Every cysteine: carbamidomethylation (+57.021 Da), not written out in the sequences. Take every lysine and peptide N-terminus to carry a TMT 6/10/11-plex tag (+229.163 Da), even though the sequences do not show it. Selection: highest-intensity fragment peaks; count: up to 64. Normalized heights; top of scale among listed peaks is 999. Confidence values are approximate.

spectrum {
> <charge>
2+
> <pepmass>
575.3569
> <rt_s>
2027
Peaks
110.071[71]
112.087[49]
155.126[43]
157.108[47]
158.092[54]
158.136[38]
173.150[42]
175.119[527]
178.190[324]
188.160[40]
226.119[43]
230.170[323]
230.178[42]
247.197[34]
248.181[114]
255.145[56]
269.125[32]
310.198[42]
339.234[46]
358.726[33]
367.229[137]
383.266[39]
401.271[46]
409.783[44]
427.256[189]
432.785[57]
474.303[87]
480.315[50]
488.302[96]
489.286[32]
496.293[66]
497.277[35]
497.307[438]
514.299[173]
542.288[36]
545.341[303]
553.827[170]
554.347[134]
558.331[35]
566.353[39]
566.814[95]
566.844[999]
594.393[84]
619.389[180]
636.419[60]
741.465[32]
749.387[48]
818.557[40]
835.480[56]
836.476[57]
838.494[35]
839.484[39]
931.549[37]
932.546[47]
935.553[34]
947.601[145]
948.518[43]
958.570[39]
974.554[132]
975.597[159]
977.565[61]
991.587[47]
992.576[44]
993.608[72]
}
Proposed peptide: HLRPLER 0.55
Observed mass: 1148.699 Da
Interpreted peaks: 566.844: precursor-NH3++, 175.119: y1, 230.170: intact tag, 619.389: b3-NH3, 514.299: y4, 975.597: b6, 947.601: a6, 367.229: b1, 488.302: b6++, 110.071: Imm-H, 496.293: y4-H2O, 636.419: b3, 158.092: y1-NH3, 480.315: b2, 112.087: Imm-R-NH3, 157.108: y1-H2O, 339.234: a1, 958.570: b6-NH3, 566.353: precursor-H2O++, 497.277: y4-NH3, 358.726: b4-NH3++

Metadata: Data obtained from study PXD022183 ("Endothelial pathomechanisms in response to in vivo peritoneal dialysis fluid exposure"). Species: Homo sapiens. Proteolysis: trypsin. Instrument: Q Exactive, HCD.